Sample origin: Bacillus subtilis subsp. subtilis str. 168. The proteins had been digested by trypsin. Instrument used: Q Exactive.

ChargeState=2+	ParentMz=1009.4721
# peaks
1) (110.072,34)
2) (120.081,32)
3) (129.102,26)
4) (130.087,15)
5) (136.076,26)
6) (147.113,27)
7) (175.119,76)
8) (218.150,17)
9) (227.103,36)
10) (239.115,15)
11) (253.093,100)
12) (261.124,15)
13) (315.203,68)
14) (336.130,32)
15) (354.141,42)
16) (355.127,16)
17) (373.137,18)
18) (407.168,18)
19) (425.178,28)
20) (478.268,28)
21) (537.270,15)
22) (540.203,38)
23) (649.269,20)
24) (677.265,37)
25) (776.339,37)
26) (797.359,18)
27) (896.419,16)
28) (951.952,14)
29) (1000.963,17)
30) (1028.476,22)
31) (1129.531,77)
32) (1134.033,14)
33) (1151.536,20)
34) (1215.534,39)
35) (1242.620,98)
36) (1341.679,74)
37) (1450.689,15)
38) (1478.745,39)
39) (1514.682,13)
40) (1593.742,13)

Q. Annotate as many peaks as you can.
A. y1 +R = 175.12, y8 = 1028.48, y9 +T = 1129.53, y10 +I = 1242.62, y11 +V = 1341.68, y12 +H = 1478.75, y16++ = 951.95, b2 +DH = 253.09, b3 +T = 354.14, b4 +A = 425.18, b5 +D = 540.20, b6 +H = 677.27, b7 +V = 776.34, b13 = 1450.69, b3-H2O = 336.13, b4-H2O = 407.17, a6 = 649.27, precursor-NH3++ = 1000.96, HT internal = 239.12, imm(H) = 110.07, imm(F) = 120.08

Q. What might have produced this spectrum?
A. DHTADHVITAFIEMFDR (prob. 99%)

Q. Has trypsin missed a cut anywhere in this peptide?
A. None present.